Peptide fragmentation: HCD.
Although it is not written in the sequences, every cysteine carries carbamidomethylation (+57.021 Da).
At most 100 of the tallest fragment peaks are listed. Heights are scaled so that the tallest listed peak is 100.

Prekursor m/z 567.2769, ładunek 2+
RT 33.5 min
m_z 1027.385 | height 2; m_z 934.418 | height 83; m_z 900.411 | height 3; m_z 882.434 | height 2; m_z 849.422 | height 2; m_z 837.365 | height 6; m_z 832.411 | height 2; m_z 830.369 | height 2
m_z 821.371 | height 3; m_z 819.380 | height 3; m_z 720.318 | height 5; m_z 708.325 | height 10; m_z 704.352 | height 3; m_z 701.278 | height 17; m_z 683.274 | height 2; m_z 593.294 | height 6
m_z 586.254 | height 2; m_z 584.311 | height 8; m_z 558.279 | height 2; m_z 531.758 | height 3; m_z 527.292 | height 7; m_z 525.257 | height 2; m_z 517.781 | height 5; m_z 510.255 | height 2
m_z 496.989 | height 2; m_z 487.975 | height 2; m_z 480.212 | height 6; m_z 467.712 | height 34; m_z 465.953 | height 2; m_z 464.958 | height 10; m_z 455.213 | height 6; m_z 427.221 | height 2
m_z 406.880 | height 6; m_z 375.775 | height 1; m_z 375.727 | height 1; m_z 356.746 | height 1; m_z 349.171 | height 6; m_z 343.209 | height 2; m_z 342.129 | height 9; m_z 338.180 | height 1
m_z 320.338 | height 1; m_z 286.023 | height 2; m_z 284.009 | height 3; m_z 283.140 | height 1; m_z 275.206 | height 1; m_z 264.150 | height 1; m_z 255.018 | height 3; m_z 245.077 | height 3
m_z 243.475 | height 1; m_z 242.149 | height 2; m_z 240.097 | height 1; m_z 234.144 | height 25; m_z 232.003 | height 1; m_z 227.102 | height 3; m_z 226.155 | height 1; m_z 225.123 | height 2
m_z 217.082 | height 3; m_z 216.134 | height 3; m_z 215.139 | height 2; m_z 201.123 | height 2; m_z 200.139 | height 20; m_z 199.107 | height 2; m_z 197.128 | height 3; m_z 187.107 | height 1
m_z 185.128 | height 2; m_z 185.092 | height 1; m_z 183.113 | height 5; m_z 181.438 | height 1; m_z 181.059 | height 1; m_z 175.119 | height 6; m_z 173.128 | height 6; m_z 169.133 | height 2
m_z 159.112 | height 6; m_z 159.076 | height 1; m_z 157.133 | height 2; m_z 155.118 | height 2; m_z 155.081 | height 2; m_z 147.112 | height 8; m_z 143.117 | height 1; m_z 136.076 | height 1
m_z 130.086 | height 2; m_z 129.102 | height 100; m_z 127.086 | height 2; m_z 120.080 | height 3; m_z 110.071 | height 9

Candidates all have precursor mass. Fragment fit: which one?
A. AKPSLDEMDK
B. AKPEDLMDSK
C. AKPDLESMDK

Final answer: B, AKPEDLMDSK. A count of matched b and y ions gives 6 for A, 12 for B and 7 for C.

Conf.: 0.99
Assignments:
129.102: y1-H2O
130.086: y1-NH3
147.112: y1
183.113: b2-NH3
199.107: internal PE-CO
200.139: b2
216.134: y2-H2O
217.082: internal ED-CO
226.155: internal KP
227.102: internal PE
234.144: y2
245.077: internal ED
342.129: internal PED
349.171: y3
455.213: internal PEDL
467.712: y8++
480.212: y4
531.758: y9++
586.254: internal PEDLM
593.294: y5
701.278: internal PEDLMD
708.325: y6
837.365: y7
900.411: b8
934.418: y8